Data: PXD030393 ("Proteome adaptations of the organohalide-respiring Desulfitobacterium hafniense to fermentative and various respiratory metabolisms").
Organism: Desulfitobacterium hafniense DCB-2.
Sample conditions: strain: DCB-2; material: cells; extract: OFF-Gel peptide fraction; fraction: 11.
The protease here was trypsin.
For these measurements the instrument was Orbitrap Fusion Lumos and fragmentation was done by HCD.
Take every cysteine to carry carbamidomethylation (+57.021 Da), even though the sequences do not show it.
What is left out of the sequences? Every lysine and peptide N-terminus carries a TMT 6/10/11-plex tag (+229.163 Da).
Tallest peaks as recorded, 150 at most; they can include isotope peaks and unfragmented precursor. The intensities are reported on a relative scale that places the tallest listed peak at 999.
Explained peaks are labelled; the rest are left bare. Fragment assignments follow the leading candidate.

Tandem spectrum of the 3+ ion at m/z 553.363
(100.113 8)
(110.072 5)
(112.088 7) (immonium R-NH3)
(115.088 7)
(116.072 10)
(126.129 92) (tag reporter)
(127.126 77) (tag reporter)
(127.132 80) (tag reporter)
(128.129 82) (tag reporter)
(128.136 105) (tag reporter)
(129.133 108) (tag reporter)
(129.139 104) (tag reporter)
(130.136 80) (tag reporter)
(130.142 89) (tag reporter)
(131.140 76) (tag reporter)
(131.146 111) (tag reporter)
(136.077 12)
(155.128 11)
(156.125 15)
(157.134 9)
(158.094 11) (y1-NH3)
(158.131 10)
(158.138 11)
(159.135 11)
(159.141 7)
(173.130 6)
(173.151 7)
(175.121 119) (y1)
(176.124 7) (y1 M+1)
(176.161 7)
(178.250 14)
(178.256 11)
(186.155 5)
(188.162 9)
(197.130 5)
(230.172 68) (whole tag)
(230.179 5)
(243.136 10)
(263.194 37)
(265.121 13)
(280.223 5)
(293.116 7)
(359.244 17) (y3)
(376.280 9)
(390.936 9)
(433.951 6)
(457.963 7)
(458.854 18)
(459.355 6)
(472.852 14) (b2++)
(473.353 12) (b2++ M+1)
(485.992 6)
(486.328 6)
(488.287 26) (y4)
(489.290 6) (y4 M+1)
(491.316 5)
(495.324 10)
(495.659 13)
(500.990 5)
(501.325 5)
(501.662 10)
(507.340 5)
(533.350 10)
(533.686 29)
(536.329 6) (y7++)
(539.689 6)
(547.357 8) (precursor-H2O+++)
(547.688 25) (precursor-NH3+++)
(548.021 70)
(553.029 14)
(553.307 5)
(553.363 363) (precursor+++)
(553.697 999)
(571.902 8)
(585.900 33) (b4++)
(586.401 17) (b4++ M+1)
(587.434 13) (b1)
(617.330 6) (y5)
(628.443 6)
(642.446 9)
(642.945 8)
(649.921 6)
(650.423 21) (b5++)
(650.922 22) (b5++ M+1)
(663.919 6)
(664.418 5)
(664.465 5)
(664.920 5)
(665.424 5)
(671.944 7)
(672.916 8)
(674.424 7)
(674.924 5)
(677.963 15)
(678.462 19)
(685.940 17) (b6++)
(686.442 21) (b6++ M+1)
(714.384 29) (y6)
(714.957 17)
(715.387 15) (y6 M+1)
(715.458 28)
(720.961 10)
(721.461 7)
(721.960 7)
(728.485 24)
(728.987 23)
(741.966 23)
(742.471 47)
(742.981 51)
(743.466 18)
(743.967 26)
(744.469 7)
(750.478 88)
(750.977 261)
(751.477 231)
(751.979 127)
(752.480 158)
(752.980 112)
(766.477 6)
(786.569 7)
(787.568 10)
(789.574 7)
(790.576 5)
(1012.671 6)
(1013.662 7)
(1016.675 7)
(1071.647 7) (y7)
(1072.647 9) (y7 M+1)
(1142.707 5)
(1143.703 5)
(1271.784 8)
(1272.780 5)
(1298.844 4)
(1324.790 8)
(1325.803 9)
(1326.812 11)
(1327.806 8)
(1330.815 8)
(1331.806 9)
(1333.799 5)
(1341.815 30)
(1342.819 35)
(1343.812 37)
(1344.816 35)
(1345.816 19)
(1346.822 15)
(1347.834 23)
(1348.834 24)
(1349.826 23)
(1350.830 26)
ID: KKPEQ[+0.9840]ALR
Confidence: 99%
Elemental formula: C66[13C]12H135N16[15N]3O19; Calculated mass: 1657.0495 Da; Bond coverage: 7 of 7; Species: Desulfitobacterium hafniense; Order not fixed by the main ion series: none